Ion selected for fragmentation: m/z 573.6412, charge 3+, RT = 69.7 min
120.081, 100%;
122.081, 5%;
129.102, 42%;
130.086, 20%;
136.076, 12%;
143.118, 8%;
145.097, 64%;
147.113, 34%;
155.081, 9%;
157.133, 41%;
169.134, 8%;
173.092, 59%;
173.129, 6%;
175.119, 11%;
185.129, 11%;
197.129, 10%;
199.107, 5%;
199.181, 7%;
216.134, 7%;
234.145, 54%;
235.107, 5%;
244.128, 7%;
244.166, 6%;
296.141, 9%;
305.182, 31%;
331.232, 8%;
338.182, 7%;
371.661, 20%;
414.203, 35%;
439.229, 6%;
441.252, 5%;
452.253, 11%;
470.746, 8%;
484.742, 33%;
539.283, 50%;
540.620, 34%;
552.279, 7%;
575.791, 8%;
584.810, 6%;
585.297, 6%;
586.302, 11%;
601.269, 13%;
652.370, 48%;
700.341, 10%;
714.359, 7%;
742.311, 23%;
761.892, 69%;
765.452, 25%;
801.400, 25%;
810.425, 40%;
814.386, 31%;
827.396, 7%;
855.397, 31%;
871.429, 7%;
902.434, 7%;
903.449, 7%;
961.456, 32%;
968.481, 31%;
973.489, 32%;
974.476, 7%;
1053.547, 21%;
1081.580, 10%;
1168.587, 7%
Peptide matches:
1. VPGNDRDSILISFASK	99%
Molecular formula: C75H123N21O25; Intensity explained: 44%; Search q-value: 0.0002; From protein: Clathrin heavy chain (A0A3Q7GJG3); Position in protein: 216-231; Species: Solanum lycopersicum; Measured neutral mass: 1717.902 Da; Residues whose order the peaks leave open: G3-I9
Peak identities: 147.113 y1; 234.145 y2; 305.182 y3; 452.253 y4; 539.283 y5; 652.370 y6; 765.452 y7; 761.892 y14++; 810.425 y15++; 540.620 y15+++; 197.129 b2; 129.102 y1-H2O; 130.086 y1-NH3; 216.134 y2-H2O; 169.134 a2; 120.081 immonium F
Probable second peptide in the scan: ALFNNFTYR (2+), giving 175.119 y1; 185.129 b2; 338.182 y2; 439.229 y3; 586.302 y4; 700.341 y5; 814.386 y6; 961.456 y7

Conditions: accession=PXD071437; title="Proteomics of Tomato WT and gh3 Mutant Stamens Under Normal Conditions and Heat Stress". The material is from Solanum lycopersicum. Conditions of this sample: strain: Micro-Tom; material: stamens from 10 mm floral buds. Proteolytic enzyme: trypsin. Mass spectrometer: Q Exactive.